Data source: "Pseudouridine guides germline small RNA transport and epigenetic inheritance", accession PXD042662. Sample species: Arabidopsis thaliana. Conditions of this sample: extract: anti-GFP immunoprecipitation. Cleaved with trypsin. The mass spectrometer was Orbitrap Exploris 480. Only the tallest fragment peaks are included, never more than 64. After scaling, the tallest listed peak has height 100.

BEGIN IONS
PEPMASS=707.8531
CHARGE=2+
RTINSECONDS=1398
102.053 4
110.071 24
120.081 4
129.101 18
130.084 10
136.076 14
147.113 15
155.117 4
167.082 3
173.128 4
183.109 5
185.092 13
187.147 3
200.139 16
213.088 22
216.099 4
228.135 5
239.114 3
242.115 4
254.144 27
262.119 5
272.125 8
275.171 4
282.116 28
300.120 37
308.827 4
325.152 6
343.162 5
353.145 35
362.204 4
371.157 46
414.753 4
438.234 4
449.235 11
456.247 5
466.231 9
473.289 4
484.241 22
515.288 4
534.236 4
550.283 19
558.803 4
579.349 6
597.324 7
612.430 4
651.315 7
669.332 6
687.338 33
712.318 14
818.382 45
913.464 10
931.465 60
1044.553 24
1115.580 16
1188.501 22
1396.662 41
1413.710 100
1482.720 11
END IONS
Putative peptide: [+26.0157]-EGSAILMHTSSQK, good
PTMs: an acetaldehyde adduct on the N-terminus
Monoisotopic mass: 1413.6922 Da
Precursor mass error: -0.4 ppm
Explained intensity: 59%
Backbone bonds with an ion: 11 of 12
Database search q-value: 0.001
Residues whose order the peaks leave open: E1-G2
Peak identities:
ion	m/z
y8	931.465
b4	371.157
y7	818.382
b3	300.120
b4-H2O	353.145
y6	687.338
imm(H)	110.071
y9	1044.553
b5	484.241
b2	213.088
y5	550.283
y1-H2O	129.101
y10	1115.580
y1	147.113
a2	185.092
y4	449.235
y1-NH3	130.084
y8-H2O	913.464
y8 2+	466.231
a3	272.125
b6	597.324
y6-H2O	669.332
a4	343.162
a5	456.247
y3	362.204
internal SQ	216.099
y2	275.171
internal HT	239.114